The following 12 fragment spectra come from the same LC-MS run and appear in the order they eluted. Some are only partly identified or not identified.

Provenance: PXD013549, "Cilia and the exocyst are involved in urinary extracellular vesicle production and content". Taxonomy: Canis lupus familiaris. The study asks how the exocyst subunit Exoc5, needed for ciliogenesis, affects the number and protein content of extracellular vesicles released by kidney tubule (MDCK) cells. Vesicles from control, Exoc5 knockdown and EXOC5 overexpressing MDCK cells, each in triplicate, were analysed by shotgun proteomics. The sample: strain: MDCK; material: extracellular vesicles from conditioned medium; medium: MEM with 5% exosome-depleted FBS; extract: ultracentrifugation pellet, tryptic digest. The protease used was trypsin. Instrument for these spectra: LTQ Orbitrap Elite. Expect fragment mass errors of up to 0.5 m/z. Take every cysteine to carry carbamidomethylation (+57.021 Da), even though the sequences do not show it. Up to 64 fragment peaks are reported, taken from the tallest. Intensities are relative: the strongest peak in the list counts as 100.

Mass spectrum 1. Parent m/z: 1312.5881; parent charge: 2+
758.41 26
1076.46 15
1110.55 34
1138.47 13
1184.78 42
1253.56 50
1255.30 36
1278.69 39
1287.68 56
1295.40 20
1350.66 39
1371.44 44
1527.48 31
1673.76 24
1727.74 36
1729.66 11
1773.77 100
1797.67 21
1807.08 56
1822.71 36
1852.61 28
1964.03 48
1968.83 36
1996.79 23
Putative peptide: none found

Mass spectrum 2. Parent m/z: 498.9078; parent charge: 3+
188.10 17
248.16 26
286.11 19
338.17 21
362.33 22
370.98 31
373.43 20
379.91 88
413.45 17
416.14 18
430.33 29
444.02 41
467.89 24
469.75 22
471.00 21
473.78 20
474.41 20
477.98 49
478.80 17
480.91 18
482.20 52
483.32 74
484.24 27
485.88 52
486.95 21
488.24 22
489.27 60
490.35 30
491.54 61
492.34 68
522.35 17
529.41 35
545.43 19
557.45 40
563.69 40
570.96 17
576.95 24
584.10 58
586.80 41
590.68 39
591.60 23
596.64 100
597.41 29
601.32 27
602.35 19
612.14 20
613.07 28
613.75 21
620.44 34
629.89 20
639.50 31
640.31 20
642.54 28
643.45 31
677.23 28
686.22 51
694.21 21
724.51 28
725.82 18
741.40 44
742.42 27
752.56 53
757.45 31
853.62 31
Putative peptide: no confident match

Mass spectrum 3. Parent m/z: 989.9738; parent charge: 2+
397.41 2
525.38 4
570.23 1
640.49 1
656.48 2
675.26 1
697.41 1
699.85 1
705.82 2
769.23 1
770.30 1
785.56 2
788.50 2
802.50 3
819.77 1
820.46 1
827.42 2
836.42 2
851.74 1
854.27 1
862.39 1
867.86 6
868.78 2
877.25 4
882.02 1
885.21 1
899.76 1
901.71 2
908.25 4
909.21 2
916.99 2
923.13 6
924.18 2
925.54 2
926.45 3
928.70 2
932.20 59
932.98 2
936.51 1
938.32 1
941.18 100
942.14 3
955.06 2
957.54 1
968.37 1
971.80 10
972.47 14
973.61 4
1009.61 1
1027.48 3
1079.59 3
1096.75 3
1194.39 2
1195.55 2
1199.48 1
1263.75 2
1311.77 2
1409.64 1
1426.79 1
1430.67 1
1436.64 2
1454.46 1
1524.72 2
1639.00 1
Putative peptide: ELIVDSKS[+79.9663]EEEDKHLK
P(correct): 95%
Calculated mass: 1977.9296 Da; Share of listed intensity explained: 39%
What each peak is: 525.38 = y4; 656.48 = y11-98^2; 867.86 = b15-98^2; 941.18 = p-98^2; 1027.48 = y8; 1096.75 = y9-98

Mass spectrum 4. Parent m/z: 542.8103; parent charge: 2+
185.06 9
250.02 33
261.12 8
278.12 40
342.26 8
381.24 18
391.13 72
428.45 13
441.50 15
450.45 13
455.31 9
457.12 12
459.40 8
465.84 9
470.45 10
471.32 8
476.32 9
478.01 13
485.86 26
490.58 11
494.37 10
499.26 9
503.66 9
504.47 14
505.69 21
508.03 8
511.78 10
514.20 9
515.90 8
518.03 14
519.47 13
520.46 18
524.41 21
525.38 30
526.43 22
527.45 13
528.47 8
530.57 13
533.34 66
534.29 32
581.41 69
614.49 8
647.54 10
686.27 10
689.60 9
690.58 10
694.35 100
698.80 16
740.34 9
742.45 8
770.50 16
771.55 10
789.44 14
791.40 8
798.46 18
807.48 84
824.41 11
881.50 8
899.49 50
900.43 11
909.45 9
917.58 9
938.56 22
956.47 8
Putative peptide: NYLLSLPHK
P(correct): 95%
Calculated mass: 1083.6077 Da; Share of listed intensity explained: 46%; Source protein: Mitogen-activated protein kinase (MAPK1, A0A8C0PFT9); Taxon: Canis lupus
What each peak is: 250.02 = a2; 261.12 = b2-17; 278.12 = b2; 381.24 = y3; 391.13 = b3; 485.86 = y8^2; 494.37 = y4; 504.47 = b4; 533.34 = p-18^2; 581.41 = y5; 694.35 = y6; 807.48 = y7; 938.56 = b8

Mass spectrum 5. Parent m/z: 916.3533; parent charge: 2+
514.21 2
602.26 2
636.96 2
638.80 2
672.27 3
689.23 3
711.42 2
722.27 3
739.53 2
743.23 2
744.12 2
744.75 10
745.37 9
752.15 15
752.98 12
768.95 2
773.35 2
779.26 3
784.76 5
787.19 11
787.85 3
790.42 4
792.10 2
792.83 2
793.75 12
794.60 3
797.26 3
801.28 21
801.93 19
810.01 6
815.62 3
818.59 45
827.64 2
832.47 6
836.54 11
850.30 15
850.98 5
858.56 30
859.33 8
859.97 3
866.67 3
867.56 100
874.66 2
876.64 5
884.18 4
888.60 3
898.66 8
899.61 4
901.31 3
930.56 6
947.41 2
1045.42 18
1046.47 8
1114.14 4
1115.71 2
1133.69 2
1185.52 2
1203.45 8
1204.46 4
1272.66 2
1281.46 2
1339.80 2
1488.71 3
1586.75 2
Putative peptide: FHVS[+79.9663]HELDSAS[+79.9663]SEIN
P(correct): 50%
Competing matches: FHVS[+79.9663]HELDSASS[+79.9663]EIN - 30%; FHVS[+79.9663]HELDS[+79.9663]ASSEIN - 15%
What each peak is for the first candidate: 602.26 = y6-98; 636.96 = b11-98^2; 689.23 = y7-98; 744.75 = b13-98^2; 787.19 = y7; 793.75 = b13^2 or y14-98^2; 801.28 = b14-98^2; 832.47 = b7-98; 850.30 = b14^2; 867.56 = p-98^2; 884.18 = y8-18; 930.56 = b7; 947.41 = b8-98; 1045.42 = b8; 1185.52 = b10-18; 1203.45 = b10; 1204.46 = b10 isotope; 1272.66 = b11-98; 1281.46 = y11; 1488.71 = b13-98

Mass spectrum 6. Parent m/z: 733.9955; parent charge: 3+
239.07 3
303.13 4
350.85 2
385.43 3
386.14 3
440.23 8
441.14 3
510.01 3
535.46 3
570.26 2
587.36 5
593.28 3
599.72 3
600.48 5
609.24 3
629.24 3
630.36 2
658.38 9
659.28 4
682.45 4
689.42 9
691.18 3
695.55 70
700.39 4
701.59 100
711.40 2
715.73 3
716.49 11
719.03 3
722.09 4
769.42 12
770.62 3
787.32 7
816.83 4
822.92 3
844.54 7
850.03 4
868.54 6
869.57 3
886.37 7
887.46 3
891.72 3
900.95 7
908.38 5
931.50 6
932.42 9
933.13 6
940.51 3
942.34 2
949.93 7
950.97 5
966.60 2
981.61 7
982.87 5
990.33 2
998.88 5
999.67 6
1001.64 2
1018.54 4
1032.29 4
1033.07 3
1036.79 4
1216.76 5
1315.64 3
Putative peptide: HTFSGVASVES[+79.9663]SSGEAFHVGK
P(correct): 85%
Competing matches: HTFSGVAS[+79.9663]VESSSGEAFHVGK - 5%
Calculated mass: 2198.9634 Da; Share of listed intensity explained: 48%; Source protein: Alpha-2-HS-glycoprotein (AHSG, P12763); Taxon: Bos taurus
What each peak is for the first candidate: 239.07 = b2; 303.13 = y3; 386.14 = b3; 440.23 = y4; 441.14 = y4 isotope; 570.26 = y5-17; 587.36 = y5; 593.28 = y11^2; 629.24 = b6; 658.38 = y6; 659.28 = y6 isotope; 700.39 = b7; 701.59 = p-98^3; 769.42 = y7-18 or b8-18; 844.54 = y8; 886.37 = b9; 887.46 = b9 isotope; 931.50 = y9; 932.42 = y19-98^2; 949.93 = b19-98^2; 981.61 = y19^2; 998.88 = b19^2

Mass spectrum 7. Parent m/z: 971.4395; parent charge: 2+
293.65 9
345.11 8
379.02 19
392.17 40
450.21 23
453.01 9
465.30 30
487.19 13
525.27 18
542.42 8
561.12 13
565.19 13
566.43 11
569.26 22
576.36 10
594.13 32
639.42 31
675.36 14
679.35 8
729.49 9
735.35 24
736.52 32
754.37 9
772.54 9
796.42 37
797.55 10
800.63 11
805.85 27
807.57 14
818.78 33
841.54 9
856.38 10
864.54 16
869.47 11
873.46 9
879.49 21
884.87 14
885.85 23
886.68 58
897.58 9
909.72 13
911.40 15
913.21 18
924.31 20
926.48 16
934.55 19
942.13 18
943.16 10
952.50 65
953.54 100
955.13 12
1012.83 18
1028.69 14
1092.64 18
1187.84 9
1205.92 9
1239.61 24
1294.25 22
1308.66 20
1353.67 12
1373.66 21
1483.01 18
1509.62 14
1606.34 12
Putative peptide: no peptide assigned

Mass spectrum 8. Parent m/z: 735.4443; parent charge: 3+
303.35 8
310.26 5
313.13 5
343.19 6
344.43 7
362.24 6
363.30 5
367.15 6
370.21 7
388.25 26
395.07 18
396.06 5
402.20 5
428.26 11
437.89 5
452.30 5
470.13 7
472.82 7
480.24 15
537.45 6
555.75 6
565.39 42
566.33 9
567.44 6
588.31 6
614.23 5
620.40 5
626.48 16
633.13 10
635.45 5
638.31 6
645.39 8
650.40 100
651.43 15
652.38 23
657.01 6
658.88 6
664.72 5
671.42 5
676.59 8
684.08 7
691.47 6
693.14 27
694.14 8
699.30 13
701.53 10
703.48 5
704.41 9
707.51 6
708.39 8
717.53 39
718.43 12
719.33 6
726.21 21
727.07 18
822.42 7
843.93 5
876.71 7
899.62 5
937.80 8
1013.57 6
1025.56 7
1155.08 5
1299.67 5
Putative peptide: no peptide assigned

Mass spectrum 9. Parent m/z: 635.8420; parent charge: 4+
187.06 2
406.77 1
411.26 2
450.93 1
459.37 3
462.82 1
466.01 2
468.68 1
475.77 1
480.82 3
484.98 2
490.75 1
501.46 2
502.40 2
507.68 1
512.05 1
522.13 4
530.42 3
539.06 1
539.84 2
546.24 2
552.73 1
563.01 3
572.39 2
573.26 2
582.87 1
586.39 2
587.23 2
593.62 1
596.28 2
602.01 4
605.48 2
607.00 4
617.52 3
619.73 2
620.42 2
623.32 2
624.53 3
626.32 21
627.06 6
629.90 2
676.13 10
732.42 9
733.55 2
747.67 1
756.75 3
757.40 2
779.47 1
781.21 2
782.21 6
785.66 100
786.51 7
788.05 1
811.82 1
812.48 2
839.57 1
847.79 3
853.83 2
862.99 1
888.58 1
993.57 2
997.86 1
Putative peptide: unknown

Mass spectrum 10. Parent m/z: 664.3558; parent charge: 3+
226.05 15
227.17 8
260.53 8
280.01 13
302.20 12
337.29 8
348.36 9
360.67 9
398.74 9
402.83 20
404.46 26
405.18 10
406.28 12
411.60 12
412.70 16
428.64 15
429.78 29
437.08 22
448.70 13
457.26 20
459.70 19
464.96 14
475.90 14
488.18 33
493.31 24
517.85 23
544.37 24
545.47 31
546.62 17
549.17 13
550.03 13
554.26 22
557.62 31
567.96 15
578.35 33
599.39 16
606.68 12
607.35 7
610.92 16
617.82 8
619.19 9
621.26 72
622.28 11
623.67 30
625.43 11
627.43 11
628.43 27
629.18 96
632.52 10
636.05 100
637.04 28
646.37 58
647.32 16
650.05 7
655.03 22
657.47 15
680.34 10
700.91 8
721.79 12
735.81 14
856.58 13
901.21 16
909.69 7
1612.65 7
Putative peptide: no peptide assigned

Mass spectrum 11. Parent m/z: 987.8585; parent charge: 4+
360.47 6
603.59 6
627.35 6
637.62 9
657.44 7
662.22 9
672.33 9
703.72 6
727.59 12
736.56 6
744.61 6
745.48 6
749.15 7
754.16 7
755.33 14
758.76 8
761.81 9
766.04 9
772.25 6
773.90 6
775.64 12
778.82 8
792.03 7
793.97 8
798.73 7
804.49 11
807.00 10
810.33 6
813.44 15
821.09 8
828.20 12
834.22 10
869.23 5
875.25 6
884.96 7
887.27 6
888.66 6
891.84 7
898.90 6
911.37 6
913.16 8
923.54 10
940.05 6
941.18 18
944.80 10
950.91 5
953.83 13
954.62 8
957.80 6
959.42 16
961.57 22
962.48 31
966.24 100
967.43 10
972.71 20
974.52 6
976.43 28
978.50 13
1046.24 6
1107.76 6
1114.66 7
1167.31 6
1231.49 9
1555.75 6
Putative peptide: not identified

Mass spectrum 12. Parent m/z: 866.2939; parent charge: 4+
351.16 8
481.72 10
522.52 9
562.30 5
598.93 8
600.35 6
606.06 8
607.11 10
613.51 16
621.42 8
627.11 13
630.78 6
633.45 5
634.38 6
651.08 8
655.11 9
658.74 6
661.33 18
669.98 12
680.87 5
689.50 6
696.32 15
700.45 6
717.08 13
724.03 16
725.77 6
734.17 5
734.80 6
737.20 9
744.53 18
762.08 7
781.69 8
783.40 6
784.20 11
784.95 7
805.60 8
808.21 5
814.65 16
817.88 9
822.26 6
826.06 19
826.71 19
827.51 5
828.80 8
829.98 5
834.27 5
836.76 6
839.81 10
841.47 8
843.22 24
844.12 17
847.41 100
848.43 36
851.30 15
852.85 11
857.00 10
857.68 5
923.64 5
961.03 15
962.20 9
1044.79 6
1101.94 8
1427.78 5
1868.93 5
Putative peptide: unassigned